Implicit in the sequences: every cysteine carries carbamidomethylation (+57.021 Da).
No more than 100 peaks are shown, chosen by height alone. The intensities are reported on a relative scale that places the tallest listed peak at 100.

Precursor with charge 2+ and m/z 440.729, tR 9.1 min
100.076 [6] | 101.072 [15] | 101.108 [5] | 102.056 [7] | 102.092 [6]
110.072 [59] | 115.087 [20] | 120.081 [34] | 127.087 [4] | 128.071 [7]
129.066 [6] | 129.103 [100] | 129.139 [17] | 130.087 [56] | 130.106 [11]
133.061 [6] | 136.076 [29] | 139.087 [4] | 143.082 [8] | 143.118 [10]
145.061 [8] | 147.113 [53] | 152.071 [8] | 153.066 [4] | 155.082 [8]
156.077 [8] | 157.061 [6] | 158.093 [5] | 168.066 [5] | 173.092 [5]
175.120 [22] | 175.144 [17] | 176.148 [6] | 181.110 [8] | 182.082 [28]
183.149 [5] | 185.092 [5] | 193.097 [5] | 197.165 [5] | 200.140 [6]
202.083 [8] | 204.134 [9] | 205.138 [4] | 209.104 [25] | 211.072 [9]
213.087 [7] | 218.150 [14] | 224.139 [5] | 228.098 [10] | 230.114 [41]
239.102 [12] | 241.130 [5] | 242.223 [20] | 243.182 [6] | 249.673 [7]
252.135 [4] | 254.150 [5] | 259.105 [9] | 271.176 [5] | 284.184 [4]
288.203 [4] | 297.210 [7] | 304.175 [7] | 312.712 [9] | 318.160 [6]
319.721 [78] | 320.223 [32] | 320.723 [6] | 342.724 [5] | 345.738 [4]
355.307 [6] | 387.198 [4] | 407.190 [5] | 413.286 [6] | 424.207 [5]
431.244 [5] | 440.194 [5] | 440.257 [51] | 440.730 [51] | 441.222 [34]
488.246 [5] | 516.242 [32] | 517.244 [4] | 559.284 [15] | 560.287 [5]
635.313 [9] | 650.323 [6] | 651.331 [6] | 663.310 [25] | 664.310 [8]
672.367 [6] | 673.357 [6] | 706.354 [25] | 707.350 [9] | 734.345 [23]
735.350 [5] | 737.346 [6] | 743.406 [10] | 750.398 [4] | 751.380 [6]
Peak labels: 147.113 y1, 218.150 y2, 387.198 b3, 516.242 b4, 663.310 b5, 734.345 b6, 129.103 y1-H2O, 130.087 y1-NH3, 200.140 y2-H2O, 241.130 b2-NH3, 488.246 a4, 635.313 a5, 706.354 a6, 440.730 parent++, 101.108 Imm-K, 102.056 Imm-E, 120.081 Imm-F, 130.106 y1-H2O iso1, 517.244 b4 iso1, 664.310 b5 iso1, 735.350 b6 iso1
Best hit: TREEFAK
Certainty: 98%
Molecular formula: C38H61N11O13
Monoisotopic mass: 879.4450 Da
Bond coverage: 4 of 6
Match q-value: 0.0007
Observed mass: 879.443 Da

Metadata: For digestion, trypsin was used. MS instrument: Q Exactive HF | fragmentation: HCD.